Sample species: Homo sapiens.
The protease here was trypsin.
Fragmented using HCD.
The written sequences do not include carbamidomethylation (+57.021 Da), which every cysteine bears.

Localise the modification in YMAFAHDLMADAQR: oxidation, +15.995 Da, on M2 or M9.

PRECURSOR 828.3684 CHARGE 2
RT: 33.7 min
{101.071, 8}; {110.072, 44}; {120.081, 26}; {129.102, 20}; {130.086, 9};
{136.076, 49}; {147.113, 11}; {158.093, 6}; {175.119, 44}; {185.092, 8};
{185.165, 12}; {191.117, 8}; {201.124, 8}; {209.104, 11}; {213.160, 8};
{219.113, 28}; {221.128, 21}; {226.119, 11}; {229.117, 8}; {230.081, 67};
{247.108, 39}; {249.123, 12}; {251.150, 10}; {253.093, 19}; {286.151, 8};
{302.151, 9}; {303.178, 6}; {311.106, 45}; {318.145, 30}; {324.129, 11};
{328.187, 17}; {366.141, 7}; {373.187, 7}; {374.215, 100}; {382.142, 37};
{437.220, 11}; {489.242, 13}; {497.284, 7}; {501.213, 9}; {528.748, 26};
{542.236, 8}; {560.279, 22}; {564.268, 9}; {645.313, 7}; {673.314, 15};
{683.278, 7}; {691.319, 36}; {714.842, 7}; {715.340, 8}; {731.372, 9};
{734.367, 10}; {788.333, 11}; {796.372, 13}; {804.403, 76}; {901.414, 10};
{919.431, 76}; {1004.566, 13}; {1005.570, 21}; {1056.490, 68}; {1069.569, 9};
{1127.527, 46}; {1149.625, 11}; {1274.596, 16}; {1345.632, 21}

A fit to y7 at 804.403, y8 at 919.431 and y9 at 1056.490 is obtained with M2 and not with M9. M2 carries the modification: YM[+15.9949]AFAHDLMADAQR.

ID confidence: firm, 99%
Explained peaks: Q immonium (101.07) | H immonium (110.07) | F immonium (120.08) | Y immonium (136.08) | y1-NH3 (158.09) | y1 (175.12) | int AF-CO (191.12) | int DL-CO (201.12) | int AH (209.10) | int AF (219.11) | int DL (229.12) | b2-CH4SO (247.11) | int HD (253.09) | y2-NH3 (286.15) | y2 (303.18) | b2 (311.11) | b3-CH4SO (318.15) | int AHD (324.13) | y3 (374.22) | b3 (382.14) | y4 (489.24) | y9^2 (528.75) | y5 (560.28) | y10^2 (564.27) | y12^2 (673.31) | y6 (691.32) | b7-CH4SO (788.33) | prec-CH4SO^2 (796.37) | y7 (804.40) | y8-H2O (901.41) | y8 (919.43) | y9 (1056.49) | y10 (1127.53) | y11 (1274.60) | y12 (1345.63)